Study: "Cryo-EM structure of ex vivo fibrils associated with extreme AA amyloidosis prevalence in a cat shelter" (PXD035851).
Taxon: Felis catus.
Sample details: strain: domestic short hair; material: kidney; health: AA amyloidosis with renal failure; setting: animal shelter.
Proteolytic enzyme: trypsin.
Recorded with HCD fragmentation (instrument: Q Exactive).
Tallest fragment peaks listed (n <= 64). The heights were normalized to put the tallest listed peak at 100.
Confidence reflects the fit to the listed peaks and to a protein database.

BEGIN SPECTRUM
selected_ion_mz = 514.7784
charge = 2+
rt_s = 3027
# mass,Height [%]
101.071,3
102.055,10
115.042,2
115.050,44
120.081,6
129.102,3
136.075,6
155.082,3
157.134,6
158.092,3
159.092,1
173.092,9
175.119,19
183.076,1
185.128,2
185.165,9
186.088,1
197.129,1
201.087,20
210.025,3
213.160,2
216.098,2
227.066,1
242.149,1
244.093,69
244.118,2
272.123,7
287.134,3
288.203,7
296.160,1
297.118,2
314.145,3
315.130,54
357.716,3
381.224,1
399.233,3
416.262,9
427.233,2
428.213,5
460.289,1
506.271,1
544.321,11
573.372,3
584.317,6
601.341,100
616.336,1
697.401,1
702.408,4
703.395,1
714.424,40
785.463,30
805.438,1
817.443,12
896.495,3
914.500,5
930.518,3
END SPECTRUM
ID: QDALGAQGLR
Probability correct: 75%
Observed mass: 1027.542 Da
Explained peaks:
- y6, 601.341
- b2, 244.093
- b3, 315.130
- y7, 714.424
- y8, 785.463
- y1, 175.119
- y5, 544.321
- y2, 288.203
- internal-AL-CO, 157.134
- y6-NH3, 584.317
- b4, 428.213
- a3, 287.134
- y7++, 357.716
- internal-GAQG, 314.145
- y1-NH3, 158.092
- a1, 101.071
- a2, 216.098
- internal-AL, 185.128
- b3-H2O, 297.118
- b2-NH3, 227.066
- y7-NH3, 697.401
- internal-QG, 186.088
- internal-ALG, 242.149